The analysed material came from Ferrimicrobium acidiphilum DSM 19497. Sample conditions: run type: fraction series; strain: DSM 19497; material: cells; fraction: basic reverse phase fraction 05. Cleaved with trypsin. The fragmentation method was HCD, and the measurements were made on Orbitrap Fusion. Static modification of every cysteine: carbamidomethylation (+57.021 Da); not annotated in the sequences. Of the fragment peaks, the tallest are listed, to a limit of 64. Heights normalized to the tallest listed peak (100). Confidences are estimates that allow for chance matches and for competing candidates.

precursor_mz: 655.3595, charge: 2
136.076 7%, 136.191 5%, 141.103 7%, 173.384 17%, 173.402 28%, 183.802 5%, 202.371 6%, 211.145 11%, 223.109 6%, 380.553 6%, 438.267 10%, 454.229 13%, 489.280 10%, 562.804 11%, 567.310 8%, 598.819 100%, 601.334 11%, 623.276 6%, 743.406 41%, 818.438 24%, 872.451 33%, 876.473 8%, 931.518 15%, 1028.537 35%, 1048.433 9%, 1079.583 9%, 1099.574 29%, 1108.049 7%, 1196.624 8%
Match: IPAGVEPEQTIR, 0.90
Precursor mass error: +0.5 ppm | Explained intensity: 59% | Cleavages seen: 5 of 11 | Protein: Chaperone protein DnaJ (dnaJ1, A0A0D8FWD3) | Protein positions: 224-235 | Organism: Ferrimicrobium acidiphilum | Residues the ladder does not order: G4-V5, P7-R12
Matched peaks: 598.819 = y11^2; 743.406 = y6; 1028.537 = y9; 872.451 = y7; 1099.574 = y10; 454.229 = PAGVE internal; 211.145 = b2; 438.267 = b5; 1196.624 = y11; 567.310 = b6